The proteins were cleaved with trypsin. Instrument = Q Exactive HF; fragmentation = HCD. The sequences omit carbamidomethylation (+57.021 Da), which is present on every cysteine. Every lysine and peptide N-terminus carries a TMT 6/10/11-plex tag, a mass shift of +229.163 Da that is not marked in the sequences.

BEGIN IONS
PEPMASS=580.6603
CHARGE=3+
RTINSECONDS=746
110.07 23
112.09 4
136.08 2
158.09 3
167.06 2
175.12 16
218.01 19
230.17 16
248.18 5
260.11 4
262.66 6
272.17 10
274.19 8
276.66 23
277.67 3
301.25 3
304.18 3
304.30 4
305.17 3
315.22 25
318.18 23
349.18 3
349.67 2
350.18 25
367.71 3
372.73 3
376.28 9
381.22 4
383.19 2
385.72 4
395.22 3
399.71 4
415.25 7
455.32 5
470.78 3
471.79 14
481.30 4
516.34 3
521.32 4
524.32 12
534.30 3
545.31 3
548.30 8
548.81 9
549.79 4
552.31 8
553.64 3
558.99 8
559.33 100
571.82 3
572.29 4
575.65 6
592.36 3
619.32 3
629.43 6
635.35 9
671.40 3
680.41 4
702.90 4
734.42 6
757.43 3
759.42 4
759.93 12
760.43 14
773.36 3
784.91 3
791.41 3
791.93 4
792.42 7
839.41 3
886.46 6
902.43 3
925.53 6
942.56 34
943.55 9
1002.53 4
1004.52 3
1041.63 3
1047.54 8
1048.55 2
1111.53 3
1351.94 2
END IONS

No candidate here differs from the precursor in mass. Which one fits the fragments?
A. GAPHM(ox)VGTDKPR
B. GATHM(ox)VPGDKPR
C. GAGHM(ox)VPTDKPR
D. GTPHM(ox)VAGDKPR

Select C (GAGHM(ox)VPTDKPR).

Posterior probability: 99%
What each peak is:
110.07 → imm H
112.09 → imm R-NH3
158.09 → y1-NH3
175.12 → y1
230.17 → whole tag
272.17 → y2
276.66 → b4(2+)
315.22 → y3(2+)
350.18 → b5(2+)
372.73 → y4(2+)
399.71 → b6(2+)
415.25 → b3
471.79 → y6(2+)
521.32 → y7(2+)
524.32 → a4
534.30 → b4-H2O
552.31 → b4
559.33 → p-CH4SO(3+)
629.43 → y3
635.35 → b5-CH4SO
671.40 → int PTDK
734.42 → b6-CH4SO
925.53 → y6-NH3
942.56 → y6
1041.63 → y7
1111.53 → b9